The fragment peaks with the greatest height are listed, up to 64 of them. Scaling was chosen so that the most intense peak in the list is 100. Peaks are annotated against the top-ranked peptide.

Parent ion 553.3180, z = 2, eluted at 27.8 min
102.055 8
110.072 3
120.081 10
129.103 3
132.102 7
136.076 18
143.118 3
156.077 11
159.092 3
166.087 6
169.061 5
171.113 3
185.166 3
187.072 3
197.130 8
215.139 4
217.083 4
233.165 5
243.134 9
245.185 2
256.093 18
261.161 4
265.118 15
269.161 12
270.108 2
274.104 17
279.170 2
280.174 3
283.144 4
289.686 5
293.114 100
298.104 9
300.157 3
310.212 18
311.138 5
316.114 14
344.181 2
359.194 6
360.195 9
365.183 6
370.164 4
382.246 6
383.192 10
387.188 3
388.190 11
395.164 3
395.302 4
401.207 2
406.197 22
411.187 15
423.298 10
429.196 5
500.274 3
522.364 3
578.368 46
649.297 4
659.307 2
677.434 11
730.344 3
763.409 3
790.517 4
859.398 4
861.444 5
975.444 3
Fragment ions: 102.055 -> a1, 110.072 -> imm. H, 156.077 -> y1, 169.061 -> b2-H2O, 187.072 -> b2, 269.161 -> y2, 289.686 -> y5++, 298.104 -> b3-H2O, 300.157 -> internal GEL, 310.212 -> internal LVP, 316.114 -> b3, 382.246 -> y3, 411.187 -> b4-H2O, 423.298 -> internal PVII, 429.196 -> b4, 578.368 -> y5, 677.434 -> y6, 790.517 -> y7
Proposed peptide: EGELVPVIIH (99%)
Elemental formula: C51H84N12O15
Intensity explained: 34%
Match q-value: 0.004
From protein: Bacillopeptidase F (SAMN02745219_03208, A0A1M6LPT4)
Position in protein: 75-84
Measured neutral mass: 1104.621 Da
Cleavage: one end was not made by the enzyme
Stretches of unproven order: E1-G2, P6-V7

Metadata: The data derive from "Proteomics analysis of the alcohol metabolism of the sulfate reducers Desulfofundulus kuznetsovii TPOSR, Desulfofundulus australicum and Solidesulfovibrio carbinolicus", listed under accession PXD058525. Sample conditions: organism: Desulfofundulus kuznetsovii; strain: TPOSR; material: cells; genotype: wild type; treatment: electron donor: lactate (control); dose: 20 mM; time: mid-exponential phase; setting: 55 °C. The protein sample was treated with trypsin for digestion. Fragmentation: HCD; instrument: Orbitrap Exploris 480.